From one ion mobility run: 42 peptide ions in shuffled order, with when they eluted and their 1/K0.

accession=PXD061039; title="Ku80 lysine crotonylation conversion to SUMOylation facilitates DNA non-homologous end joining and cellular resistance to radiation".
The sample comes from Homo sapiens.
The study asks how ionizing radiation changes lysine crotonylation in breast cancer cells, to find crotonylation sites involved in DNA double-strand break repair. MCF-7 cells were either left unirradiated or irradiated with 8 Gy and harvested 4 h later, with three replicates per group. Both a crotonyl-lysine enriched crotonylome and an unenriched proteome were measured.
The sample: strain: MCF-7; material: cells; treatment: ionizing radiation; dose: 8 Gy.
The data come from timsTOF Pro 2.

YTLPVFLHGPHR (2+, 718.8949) RT 33.8 min; 1/K0 = 1.038
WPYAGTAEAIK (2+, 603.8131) RT 30.8 min; 1/K0 = 0.911
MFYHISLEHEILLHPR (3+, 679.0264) RT 44.4 min; 1/K0 = 0.954
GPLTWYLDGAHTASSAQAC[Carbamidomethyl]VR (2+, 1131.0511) RT 46.6 min; 1/K0 = 1.285
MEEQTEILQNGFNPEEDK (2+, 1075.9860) RT 42.7 min; 1/K0 = 1.181
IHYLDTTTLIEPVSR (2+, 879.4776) RT 46.1 min; 1/K0 = 1.111
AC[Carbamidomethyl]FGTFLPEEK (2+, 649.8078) RT 41.7 min; 1/K0 = 0.963
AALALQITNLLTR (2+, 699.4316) RT 74.7 min; 1/K0 = 1.010
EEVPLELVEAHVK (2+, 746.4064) RT 46.1 min; 1/K0 = 1.070
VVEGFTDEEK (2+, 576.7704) RT 12.7 min; 1/K0 = 0.901
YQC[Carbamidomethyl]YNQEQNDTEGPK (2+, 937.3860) RT 7.1 min; 1/K0 = 1.111
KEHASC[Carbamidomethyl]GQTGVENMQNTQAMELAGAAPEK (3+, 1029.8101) RT 25.1 min; 1/K0 = 1.057
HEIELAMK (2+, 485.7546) RT 11.9 min; 1/K0 = 0.859
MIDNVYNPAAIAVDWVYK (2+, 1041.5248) RT 80.1 min; 1/K0 = 1.204
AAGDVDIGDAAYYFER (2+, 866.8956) RT 56.8 min; 1/K0 = 1.089
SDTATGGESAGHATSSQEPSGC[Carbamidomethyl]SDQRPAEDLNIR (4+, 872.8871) RT 15.3 min; 1/K0 = 1.048
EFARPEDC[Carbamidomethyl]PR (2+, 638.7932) RT 6.6 min; 1/K0 = 0.922
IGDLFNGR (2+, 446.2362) RT 24.1 min; 1/K0 = 0.785
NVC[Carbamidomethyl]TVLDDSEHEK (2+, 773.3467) RT 13.2 min; 1/K0 = 1.061
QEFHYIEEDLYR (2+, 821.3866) RT 36.6 min; 1/K0 = 1.086
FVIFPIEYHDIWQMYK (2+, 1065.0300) RT 80.1 min; 1/K0 = 1.304
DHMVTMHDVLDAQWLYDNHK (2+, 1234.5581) RT 55.0 min; 1/K0 = 1.321
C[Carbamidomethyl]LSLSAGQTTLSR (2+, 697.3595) RT 26.9 min; 1/K0 = 0.997
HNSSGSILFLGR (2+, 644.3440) RT 29.6 min; 1/K0 = 0.960
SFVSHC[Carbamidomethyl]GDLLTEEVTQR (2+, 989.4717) RT 38.6 min; 1/K0 = 1.178
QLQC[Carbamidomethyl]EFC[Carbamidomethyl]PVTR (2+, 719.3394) RT 25.0 min; 1/K0 = 0.986
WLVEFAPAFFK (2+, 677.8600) RT 81.2 min; 1/K0 = 0.970
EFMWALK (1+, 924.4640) RT 47.7 min; 1/K0 = 1.162
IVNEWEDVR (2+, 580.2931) RT 25.0 min; 1/K0 = 0.907
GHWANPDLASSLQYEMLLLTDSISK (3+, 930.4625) RT 85.5 min; 1/K0 = 1.002
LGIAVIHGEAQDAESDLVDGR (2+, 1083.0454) RT 46.7 min; 1/K0 = 1.261
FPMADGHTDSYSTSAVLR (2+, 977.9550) RT 34.6 min; 1/K0 = 1.147
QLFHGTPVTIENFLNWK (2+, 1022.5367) RT 75.5 min; 1/K0 = 1.209
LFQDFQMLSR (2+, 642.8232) RT 53.2 min; 1/K0 = 0.949
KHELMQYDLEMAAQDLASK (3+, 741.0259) RT 49.4 min; 1/K0 = 0.904
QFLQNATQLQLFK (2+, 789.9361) RT 60.3 min; 1/K0 = 1.082
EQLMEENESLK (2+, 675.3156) RT 18.4 min; 1/K0 = 0.963
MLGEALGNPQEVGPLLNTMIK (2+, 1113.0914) RT 77.5 min; 1/K0 = 1.257
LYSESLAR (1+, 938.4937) RT 11.5 min; 1/K0 = 1.154
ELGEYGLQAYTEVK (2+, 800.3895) RT 44.4 min; 1/K0 = 1.082
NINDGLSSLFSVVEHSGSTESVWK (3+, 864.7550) RT 79.7 min; 1/K0 = 0.963
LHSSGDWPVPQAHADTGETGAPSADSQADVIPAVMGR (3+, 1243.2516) RT 50.6 min; 1/K0 = 1.123